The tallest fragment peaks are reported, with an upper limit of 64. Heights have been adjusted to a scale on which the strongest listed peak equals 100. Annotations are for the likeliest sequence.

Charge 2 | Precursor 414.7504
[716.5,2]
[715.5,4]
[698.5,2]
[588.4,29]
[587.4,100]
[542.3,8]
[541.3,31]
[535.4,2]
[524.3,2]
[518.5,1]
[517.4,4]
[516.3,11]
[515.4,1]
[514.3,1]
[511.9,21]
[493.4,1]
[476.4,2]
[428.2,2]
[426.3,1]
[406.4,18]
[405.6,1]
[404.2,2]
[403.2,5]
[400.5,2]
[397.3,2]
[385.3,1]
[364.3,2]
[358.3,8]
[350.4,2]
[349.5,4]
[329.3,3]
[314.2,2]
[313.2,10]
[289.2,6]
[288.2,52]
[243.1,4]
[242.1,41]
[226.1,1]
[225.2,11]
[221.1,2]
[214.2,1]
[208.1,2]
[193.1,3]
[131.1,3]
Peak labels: [(288.2, "y2+ +IR"), (403.2, "y3+ +D"), (516.3, "y4+ +L"), (587.4, "y5+ +A"), (715.5, "y6+ +Q"), (358.3, "y6++"), (242.1, "b2+ +IQ"), (313.2, "b3+ +A"), (541.3, "b5+ +LD"), (225.2, "b2-NH3+"), (404.2, "y3+ isotope"), (517.4, "y4+ isotope"), (542.3, "b5+ isotope"), (588.4, "y5+ isotope"), (716.5, "y6+ isotope")]
Rank 1: IQALDIR - 0.99
PTMs: none
Calculated mass: 827.4865 Da
Explained intensity: 77%
Protein: acetylglutamate kinase (CHLRE_01g015000v5, A8HPI1)
Residues the ladder does not order: I6-R7

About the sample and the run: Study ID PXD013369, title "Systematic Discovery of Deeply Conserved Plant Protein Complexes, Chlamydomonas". Sampled organism(s): Chlamydomonas reinhardtii. The sample: run type: fraction series; strain: UTEX 2337 (cell wall-less); material: whole cells; extract: nuclear extract (CelLytic PN kit); method: size exclusion fractionation (BioSep-SEC-s4000), Orbitrap Fusion; fraction: 27. Protease used: trypsin. Expect fragment mass errors of up to 0.5 m/z.